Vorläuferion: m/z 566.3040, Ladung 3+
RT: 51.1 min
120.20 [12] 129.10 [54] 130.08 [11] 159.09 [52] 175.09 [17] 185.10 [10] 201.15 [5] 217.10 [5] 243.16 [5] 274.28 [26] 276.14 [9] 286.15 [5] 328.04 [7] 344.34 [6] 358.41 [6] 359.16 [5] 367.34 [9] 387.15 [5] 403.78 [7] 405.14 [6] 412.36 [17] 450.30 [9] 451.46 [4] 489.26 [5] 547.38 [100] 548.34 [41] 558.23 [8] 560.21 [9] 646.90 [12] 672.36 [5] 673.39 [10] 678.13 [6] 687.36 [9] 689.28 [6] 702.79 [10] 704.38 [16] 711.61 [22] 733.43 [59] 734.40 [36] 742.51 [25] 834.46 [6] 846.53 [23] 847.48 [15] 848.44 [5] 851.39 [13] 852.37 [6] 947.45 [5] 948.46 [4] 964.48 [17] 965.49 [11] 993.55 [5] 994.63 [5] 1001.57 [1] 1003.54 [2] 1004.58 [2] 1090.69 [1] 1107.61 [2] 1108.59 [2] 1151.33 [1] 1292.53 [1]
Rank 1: none found
Observed mass: 1695.890 Da

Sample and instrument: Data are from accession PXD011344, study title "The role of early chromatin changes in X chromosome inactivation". The material is from Mus musculus. Sample conditions: strain: TX1072 female embryonic stem cell line or derived clone; material: embryonic stem cell nuclear extract; extract: anti-FLAG immunoprecipitation, on-bead digest. Enzyme: trypsin. Fragmentation by HCD; spectra measured on Orbitrap Fusion. The fragment scans are low resolution (about ±0.5 m/z).